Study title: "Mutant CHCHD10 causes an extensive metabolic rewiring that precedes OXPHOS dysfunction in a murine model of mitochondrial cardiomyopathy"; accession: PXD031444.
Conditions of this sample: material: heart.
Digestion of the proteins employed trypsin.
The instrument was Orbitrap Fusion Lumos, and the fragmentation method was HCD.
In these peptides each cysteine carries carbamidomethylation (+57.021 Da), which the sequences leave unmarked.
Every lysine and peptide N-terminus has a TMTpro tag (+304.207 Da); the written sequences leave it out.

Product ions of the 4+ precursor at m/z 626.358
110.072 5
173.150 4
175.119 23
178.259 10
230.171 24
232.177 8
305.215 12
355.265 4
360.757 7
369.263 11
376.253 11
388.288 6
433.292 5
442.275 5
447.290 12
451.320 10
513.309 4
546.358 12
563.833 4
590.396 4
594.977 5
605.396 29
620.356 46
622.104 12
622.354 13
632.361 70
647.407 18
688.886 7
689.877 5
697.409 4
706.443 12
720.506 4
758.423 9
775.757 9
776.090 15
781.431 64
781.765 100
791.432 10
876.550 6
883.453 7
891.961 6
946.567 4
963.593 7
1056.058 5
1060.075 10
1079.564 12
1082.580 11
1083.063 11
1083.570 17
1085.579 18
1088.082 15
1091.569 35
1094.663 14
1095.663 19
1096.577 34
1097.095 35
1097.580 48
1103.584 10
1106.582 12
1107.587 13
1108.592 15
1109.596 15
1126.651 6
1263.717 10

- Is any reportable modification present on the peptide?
  No.

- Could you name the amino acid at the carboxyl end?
  R, that is, arginine.

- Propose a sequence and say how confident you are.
  KQCVDHYNEIKR
Estimated confidence: 99%
Other candidates: -

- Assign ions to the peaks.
  imm H (110.072), y1 (175.119), intact tag (305.215), y3^2 (360.757), b1^2 (369.263), b2^2 (433.292), b3^2 (513.309), y6^2 (563.833), y2-17 (590.396), b9^3 (594.977), b5^2 (620.356), precursor-17^4 (622.104), precursor-17^4+i (622.354), y7^2 (632.361), b6^2 (688.886), y8^2 (689.877), y3 (720.506), y11^2 (883.453), b9^2 (891.961), y5-17 (946.567), y5 (963.593), y6 (1126.651), y7 (1263.717)

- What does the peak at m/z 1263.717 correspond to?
  The ion at m/z 1263.717 is y7, corresponding to the last 7 residues (HYNEIKR), charge 1+.

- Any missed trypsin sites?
  The enzyme failed to cut after K1 and K11, giving a count of 2.

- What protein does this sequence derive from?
  NADH dehydrogenase [ubiquinone] 1 alpha subcomplex subunit 10, mitochondrial (Ndufa10, Q99LC3), residues 181 to 192.